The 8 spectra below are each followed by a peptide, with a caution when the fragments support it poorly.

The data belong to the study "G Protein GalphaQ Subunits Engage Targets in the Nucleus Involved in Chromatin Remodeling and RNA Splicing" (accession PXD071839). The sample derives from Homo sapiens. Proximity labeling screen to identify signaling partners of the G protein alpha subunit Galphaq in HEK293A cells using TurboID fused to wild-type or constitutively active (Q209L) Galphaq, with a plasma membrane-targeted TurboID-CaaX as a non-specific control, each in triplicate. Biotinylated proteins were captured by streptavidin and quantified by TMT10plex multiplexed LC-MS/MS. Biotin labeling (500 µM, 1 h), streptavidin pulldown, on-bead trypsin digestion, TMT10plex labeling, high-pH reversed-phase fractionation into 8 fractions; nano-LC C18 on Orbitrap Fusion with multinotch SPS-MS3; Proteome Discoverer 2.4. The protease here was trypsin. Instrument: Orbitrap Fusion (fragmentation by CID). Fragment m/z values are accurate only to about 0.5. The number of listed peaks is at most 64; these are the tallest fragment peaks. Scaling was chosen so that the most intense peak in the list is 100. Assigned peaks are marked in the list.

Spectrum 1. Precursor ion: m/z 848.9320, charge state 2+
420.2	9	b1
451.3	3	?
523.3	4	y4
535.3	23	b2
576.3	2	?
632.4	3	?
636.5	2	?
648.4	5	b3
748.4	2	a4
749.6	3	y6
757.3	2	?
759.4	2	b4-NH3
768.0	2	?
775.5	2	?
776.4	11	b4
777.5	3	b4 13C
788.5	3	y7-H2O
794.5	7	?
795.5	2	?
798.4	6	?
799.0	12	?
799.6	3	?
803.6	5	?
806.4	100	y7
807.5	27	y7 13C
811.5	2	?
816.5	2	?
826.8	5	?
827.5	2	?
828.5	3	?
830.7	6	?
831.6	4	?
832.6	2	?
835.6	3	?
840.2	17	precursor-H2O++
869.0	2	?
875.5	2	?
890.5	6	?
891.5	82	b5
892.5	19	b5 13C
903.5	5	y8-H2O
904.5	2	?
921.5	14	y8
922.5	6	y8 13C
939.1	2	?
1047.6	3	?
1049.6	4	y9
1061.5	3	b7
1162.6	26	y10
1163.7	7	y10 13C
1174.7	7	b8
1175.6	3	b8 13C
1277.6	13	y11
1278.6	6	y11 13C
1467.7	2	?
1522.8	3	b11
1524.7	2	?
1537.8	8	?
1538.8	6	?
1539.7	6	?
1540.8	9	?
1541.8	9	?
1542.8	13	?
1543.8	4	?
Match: [+304.2071]-DDLQN[+0.9840]GLLSTC[+57.0215]R
Assignment confidence: 99%
Chemical formula: C63[13C]7H118N18[15N]2O26S; Precursor mass error: +4.2 ppm; Backbone bonds with an ion: 9 of 11; Organism: Homo sapiens

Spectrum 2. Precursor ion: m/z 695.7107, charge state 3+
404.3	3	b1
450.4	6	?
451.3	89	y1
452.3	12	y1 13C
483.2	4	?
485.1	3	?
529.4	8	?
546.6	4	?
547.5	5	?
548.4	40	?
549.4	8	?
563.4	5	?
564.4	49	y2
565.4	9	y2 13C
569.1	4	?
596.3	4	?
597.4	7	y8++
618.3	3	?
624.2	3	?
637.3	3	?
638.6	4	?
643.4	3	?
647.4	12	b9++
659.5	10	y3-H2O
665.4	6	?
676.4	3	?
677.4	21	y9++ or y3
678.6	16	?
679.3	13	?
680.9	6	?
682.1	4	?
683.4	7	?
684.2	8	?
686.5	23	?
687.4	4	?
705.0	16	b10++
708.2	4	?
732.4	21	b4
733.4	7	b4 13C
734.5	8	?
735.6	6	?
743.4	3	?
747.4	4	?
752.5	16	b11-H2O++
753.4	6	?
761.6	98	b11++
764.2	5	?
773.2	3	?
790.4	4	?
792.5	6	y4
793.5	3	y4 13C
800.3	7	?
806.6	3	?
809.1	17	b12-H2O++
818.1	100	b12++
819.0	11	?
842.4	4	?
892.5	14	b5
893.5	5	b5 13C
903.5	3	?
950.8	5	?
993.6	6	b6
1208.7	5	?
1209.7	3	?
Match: [+304.2071]-VNDVC[+57.0215]TN[+0.9840]GQDLIK[+304.2071]
Assignment confidence: 90%
Alternatives: [+304.2071]-VNDVC[+57.0215]TNGQ[+0.9840]DLIK[+304.2071] [5%]
The doubt is over which residue is modified.
Chemical formula: C76[13C]14H151N19[15N]4O30S; Precursor mass error: +1.6 ppm; Backbone bonds with an ion: 8 of 12; Organism: Homo sapiens

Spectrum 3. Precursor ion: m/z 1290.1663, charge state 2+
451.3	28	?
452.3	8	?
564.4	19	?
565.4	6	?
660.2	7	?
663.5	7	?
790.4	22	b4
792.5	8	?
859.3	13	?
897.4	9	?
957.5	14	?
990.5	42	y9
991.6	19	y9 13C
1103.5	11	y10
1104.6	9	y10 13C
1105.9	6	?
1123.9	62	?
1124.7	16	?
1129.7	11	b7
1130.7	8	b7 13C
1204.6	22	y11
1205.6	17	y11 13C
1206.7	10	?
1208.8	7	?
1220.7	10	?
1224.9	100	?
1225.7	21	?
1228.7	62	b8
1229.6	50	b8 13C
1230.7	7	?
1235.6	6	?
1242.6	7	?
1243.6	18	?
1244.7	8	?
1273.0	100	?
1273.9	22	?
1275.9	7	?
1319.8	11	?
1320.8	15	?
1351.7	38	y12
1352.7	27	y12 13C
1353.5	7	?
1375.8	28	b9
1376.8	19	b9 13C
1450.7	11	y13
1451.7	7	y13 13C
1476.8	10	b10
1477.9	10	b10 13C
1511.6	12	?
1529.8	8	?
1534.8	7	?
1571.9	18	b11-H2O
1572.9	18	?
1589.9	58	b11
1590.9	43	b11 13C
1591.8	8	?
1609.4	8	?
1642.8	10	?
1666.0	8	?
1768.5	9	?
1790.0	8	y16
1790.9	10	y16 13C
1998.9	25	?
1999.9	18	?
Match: [+304.2071]-VQEEPELVFTLGDC[+57.0215]DVIQAL
Assignment confidence: 90%
Chemical formula: C108[13C]7H184N24[15N]2O38S; Precursor mass error: +0.8 ppm; Backbone bonds with an ion: 6 of 19; Organism: Homo sapiens

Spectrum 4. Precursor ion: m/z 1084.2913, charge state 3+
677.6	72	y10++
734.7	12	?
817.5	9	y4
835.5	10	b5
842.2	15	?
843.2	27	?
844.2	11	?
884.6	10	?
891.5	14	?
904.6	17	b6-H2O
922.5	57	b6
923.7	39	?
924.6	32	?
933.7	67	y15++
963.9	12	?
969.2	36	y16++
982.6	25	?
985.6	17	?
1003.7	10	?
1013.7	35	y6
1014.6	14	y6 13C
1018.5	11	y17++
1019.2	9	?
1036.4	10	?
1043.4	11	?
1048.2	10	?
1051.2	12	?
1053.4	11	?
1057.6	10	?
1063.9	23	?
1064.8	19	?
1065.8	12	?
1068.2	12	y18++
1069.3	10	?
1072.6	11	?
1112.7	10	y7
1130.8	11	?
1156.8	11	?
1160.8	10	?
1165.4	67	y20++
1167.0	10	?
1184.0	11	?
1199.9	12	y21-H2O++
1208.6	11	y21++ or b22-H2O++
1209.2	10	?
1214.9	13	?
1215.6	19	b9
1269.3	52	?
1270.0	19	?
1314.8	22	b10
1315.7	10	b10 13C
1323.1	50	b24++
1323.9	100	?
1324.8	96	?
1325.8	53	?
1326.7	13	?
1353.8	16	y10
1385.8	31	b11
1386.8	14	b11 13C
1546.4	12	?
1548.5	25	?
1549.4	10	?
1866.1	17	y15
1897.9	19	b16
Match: [+304.2071]-SLQTTSPPVVAPGNEN[+0.9840]GLAVPVPLRK[+304.2071]
Assignment confidence: 95%
Chemical formula: C133[13C]14H246N34[15N]4O43; Precursor mass error: -1.9 ppm; Backbone bonds with an ion: 11 of 25; Organism: Homo sapiens

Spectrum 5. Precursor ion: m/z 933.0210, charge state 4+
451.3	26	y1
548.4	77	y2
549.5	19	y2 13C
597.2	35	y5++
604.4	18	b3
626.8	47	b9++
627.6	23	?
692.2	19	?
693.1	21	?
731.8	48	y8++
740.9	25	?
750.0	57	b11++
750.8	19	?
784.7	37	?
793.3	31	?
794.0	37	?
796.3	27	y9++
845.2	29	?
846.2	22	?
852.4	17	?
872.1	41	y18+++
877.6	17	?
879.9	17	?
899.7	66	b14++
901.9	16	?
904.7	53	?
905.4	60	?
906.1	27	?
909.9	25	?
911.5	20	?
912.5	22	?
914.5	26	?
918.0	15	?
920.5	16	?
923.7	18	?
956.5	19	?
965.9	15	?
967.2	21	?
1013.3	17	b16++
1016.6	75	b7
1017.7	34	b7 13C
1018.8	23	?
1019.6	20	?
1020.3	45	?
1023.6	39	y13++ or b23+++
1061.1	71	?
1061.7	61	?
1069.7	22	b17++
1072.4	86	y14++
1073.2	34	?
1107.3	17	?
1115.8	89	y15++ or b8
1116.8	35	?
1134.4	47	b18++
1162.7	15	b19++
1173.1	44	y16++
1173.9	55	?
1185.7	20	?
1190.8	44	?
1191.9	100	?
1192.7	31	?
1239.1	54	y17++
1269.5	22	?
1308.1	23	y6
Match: [+304.2071]-VEAPSLDVHMDSPDINIEGPDVK[+304.2071]IPK[+304.2071] isolated at M+1
Assignment confidence: 90%
Alternatives: [+304.2071]-VEAPSLDVHMDSPDIN[+0.9840]IEGPDVK[+304.2071]IPK[+304.2071] [5%]
Deamidation and a 13C precursor both add about 1 Da.
Chemical formula: C147[13C]21H274N34[15N]6O51S; Backbone bonds with an ion: 16 of 25; Organism: Homo sapiens

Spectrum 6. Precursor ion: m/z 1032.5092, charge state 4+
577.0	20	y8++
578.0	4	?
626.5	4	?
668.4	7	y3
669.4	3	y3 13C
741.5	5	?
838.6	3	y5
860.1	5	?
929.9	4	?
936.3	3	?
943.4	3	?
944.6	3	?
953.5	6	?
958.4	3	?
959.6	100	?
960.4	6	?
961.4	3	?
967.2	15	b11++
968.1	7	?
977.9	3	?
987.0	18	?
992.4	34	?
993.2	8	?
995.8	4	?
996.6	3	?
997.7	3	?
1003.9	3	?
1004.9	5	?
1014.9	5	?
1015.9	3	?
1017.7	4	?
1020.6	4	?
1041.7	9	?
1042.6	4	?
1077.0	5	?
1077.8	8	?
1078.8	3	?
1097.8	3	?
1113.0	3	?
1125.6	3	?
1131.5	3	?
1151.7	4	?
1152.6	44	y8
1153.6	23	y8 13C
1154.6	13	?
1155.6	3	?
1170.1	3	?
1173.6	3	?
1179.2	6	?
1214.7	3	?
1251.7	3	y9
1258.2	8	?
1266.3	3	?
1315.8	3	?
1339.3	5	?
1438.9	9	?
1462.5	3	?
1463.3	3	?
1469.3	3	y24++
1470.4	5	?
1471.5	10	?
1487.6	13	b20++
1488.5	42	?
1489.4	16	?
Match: [+304.2071]-YC[+57.0215]K[+304.2071]EELGTETLGYC[+57.0215]TDFQAVPGC[+57.0215]GIGC[+57.0215]K[+304.2071] isolated at M+1
Assignment confidence: 80%
Alternatives: [+304.2071]-YC[+57.0215]K[+304.2071]EELGTETLGYC[+57.0215]TDFQ[+0.9840]AVPGC[+57.0215]GIGC[+57.0215]K[+304.2071] [10%]
Deamidation and a 13C precursor both add about 1 Da.
Organism: Homo sapiens

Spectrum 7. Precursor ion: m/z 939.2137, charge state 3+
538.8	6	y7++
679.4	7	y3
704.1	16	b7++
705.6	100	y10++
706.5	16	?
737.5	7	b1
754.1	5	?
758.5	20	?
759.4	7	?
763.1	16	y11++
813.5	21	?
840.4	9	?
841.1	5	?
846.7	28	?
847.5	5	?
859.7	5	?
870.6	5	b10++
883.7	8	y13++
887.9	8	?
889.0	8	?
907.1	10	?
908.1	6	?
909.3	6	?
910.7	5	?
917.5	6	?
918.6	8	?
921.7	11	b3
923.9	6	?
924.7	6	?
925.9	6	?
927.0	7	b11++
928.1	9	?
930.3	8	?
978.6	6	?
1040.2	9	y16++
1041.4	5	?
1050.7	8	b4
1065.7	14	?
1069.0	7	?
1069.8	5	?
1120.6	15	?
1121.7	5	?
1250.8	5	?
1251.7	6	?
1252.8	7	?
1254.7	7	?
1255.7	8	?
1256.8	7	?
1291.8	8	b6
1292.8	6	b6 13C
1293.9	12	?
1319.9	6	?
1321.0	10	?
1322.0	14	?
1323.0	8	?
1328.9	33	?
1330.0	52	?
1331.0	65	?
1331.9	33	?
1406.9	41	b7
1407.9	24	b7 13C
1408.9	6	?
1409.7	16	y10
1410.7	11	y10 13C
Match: [+304.2071]-K[+304.2071]ALEQLN[+0.9840]GFELAGRPMK[+304.2071]
Assignment confidence: 99%
Chemical formula: C108[13C]21H214N26[15N]6O34S; Precursor mass error: -1.9 ppm; Backbone bonds with an ion: 8 of 16; Organism: Homo sapiens

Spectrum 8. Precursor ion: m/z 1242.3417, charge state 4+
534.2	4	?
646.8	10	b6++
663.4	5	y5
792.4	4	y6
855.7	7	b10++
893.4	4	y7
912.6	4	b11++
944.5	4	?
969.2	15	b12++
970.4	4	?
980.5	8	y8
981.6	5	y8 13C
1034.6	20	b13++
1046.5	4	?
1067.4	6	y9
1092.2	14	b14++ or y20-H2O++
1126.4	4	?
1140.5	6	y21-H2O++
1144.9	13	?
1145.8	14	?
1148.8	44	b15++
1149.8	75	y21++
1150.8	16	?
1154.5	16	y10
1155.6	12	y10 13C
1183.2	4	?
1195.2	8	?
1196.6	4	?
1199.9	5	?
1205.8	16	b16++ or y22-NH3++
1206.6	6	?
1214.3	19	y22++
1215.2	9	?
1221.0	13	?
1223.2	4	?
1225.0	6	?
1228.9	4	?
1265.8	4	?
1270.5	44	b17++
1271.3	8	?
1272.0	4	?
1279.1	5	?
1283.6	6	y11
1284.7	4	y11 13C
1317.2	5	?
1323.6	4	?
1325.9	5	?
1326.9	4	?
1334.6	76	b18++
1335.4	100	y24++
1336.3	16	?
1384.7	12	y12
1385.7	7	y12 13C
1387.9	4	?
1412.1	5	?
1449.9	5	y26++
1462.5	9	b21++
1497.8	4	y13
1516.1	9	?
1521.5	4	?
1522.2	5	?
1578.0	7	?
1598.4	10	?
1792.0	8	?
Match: [+304.2071]-NK[+304.2071]EQAINSSENIMDINEEPGTTEGEEITESSSTEEMEVR isolated at M+1
Assignment confidence: 50%
Alternatives: [+304.2071]-NK[+304.2071]EQAINSSENIMDIN[+0.9840]EEPGTTEGEEITESSSTEEMEVR [25%]; another sequence or form [25%]